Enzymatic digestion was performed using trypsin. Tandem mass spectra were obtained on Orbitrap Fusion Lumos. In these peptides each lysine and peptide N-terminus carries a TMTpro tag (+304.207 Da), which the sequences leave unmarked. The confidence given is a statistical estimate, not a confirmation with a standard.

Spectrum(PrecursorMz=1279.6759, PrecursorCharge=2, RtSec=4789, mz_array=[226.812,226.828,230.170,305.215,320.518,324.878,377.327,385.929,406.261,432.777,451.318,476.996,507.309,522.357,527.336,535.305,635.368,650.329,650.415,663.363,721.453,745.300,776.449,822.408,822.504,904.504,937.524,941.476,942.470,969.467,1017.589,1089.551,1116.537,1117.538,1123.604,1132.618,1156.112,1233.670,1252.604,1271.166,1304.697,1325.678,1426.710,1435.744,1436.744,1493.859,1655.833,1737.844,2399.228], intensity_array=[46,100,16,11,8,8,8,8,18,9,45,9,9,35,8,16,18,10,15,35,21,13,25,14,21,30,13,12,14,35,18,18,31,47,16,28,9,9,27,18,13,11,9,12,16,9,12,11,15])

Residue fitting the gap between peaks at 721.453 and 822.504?
The separation is 101.051, consistent with threonine (T) at residue mass 101.048.

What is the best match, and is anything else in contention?
TEQLQLDTAMWDTAQAK, very strong, 99%

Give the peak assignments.
y1 = 451.32, y2 = 522.36, y3 = 650.42, y4 = 721.45, y5 = 822.50, y6 = 937.52, y7 = 1123.60, y9 = 1325.68, b1 = 406.26, b2 = 535.31, b3 = 663.36, b4 = 776.45, b5 = 904.50, b6 = 1017.59, b7 = 1132.62, b8 = 1233.67, b9 = 1304.70, b10 = 1435.74, a2 = 507.31, a3 = 635.37, precursor-NH3^2 = 1271.17, intact tag = 305.22, b10 isotope = 1436.74

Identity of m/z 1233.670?
The ion at m/z 1233.670 is b8, corresponding to the first 8 residues (TEQLQLDT), charge 1+.